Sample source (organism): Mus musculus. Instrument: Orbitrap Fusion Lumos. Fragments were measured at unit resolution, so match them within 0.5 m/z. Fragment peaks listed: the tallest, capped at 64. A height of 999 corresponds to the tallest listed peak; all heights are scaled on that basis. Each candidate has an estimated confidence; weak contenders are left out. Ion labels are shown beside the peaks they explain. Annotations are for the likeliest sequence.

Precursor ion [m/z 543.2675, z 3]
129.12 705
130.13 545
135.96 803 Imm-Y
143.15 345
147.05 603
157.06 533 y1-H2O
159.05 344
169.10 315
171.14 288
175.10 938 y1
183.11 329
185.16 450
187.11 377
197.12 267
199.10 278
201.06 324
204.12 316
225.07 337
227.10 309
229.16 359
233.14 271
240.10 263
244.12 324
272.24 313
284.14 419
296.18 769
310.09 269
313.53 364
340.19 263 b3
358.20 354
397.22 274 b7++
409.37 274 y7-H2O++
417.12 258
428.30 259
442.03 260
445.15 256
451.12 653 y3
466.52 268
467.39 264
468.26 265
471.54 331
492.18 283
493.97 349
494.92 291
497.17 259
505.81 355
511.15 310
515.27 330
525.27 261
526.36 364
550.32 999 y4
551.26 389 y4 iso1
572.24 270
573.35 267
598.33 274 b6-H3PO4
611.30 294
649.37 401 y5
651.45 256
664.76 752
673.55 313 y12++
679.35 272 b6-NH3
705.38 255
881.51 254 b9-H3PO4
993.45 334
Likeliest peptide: S[+79.9663]DGLRSPGEVVYLR 0.90 / SDGLRS[+79.9663]PGEVVYLR 0.05
Same sequence; the site is what is uncertain.
Molecular formula: C67H111N20O25P; Bonds covered: 7 of 13; Protein's organism: Mus musculus; Measured neutral mass: 1626.781 Da; Residues the ladder does not order: S1-D2, L4-P7, G8-E9, Y12-L13